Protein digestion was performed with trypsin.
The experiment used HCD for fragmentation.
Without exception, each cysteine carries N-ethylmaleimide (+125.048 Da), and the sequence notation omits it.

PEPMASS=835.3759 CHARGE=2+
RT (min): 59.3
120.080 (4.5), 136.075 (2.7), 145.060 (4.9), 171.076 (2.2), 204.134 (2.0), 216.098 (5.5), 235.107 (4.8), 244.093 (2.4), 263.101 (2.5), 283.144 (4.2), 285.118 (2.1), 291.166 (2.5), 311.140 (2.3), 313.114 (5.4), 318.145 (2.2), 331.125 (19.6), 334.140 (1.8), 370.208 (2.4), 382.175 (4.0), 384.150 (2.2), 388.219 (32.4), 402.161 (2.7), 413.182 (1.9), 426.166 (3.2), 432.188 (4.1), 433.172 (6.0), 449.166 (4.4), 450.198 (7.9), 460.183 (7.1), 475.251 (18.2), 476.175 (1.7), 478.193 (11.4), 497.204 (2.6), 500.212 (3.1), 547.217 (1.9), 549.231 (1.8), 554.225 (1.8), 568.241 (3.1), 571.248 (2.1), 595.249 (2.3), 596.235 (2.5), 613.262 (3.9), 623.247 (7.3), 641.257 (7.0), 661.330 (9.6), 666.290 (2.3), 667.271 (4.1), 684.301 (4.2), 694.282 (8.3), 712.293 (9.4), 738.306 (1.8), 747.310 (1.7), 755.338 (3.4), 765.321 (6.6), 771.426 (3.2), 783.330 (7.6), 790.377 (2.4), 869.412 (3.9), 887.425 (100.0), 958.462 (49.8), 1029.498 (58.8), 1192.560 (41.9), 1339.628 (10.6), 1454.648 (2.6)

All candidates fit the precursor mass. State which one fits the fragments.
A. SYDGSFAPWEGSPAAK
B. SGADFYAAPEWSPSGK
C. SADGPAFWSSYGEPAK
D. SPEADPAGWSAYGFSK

B fits best.

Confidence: 0.99
Annotated peaks: 887.425 y8 | 1029.498 y10 | 958.462 y9 | 1192.560 y11 | 388.219 y4 | 331.125 b4 | 475.251 y5 | 478.193 b5 | 1339.628 y12 | 661.330 y6 | 712.293 b7 | 694.282 b7-H2O | 450.198 a5 | 783.330 b8 | 623.247 b6-H2O | 460.183 b5-H2O | 641.257 b6 | 765.321 b8-H2O | 216.098 b3 | 313.114 b4-H2O | 145.060 b2 | 235.107 YA internal | 120.080 imm. F | 684.301 a7 | 283.144 FY-CO internal | 382.175 FYA internal | 869.412 y8-H2O | 613.262 a6 | 755.338 a8 | 426.166 DFY internal | 500.212 PEWS internal | 136.075 imm. Y | 1454.648 y13 | 497.204 ADFY internal | 291.166 y3 | 263.101 DF internal | 244.093 GAD internal | 370.208 y4-H2O | 790.377 y7 | 311.140 FY internal | 204.134 y2 | 413.182 PEW internal | 334.140 ADF internal